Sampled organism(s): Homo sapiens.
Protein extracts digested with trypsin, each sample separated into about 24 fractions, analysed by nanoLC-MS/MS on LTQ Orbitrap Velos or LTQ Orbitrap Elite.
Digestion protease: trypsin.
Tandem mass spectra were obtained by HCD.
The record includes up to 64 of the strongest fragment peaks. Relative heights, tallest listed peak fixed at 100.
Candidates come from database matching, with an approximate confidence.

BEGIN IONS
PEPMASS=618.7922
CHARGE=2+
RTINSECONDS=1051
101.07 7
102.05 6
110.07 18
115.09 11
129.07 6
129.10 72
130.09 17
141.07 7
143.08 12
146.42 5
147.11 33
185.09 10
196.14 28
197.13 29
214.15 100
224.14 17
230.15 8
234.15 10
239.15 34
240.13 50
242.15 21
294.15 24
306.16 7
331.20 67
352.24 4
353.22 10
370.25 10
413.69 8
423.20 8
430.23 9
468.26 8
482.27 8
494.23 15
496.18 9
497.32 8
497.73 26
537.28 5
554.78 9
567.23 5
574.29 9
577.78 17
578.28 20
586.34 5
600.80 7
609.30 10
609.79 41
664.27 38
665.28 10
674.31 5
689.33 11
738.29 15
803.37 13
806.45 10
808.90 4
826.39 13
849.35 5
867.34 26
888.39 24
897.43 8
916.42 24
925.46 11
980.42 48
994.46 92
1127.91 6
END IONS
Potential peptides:
1. QKLEEDAEM(ox)K (confidence 0.90)
PTMs: oxidation on M9
Theoretical neutral mass: 1235.5704 Da
Mass error: -0.4 ppm
Backbone bonds with an ion: 7 of 9
Neutral mass: 1235.570 Da
Residues whose order the peaks leave open: Q1-K2, E5-D6
Fragment ions: y1 at 147.11; y2 at 294.15; y3 at 423.20; y4 at 494.23; y6 at 738.29; y7 at 867.34; y8 at 980.42; b3 at 370.25; y1-H2O at 129.10; y1-NH3 at 130.09; y2-CH4SO at 230.15; y4-CH4SO at 430.23; y8-CH4SO at 916.42; b2-H2O at 239.15; b2-NH3 at 240.13; b3-H2O at 352.24; b3-NH3 at 353.22; b5-NH3 2+ at 306.16; a1 at 101.07; prec-H2O 2+ at 609.79; E immonium at 102.05